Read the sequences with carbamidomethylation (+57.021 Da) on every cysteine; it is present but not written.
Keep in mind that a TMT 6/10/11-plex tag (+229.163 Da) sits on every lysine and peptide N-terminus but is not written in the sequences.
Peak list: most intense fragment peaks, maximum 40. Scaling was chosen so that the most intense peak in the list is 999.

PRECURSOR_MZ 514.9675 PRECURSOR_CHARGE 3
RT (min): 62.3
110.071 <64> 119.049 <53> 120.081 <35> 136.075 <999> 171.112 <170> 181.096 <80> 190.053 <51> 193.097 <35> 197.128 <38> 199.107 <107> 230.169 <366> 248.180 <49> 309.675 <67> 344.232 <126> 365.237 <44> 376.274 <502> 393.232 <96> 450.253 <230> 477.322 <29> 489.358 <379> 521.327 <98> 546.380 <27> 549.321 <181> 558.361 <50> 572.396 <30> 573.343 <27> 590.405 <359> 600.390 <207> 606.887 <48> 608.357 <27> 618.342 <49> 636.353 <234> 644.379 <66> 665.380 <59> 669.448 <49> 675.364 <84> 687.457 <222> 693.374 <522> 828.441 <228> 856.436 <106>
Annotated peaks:
| m/z | ion |
|---|---|
| 376.274 | y1 |
| 489.358 | y2 |
| 590.405 | y3 |
| 687.457 | y4 |
| 344.232 | y4(2+) |
| 393.232 | b1 |
| 450.253 | b2 |
| 549.321 | b3 |
| 636.353 | b4 |
| 693.374 | b5 |
| 856.436 | b6 |
| 572.396 | y3-H2O |
| 669.448 | y4-H2O |
| 618.342 | b4-H2O |
| 675.364 | b5-H2O |
| 365.237 | a1 |
| 521.327 | a3 |
| 608.357 | a4 |
| 665.380 | a5 |
| 828.441 | a6 |
| 171.112 | int(PT-CO) |
| 181.096 | int(PT-H2O) |
| 199.107 | int(PT) |
| 136.075 | imm Y |
| 230.169 | tag ion |
Hits:
1) YGVSGYPTLK, 99%
Mods: only the fixed ones | Matched intensity: 86% | Bonds covered: 9 of 9 | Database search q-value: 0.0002 | Species: Mus musculus | Measured neutral mass: 1541.881 Da | Stretches of unproven order: none

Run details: Taxonomy: Mus musculus. Experimental condition: material: CD4+ T cell blasts; extract: streptavidin affinity purification; mixed: p110δ-AviTag vs control pull-down, unstimulated vs TCR-stimulated. For digestion, trypsin was used. Fragment spectra were generated by HCD and measured on Q Exactive Plus.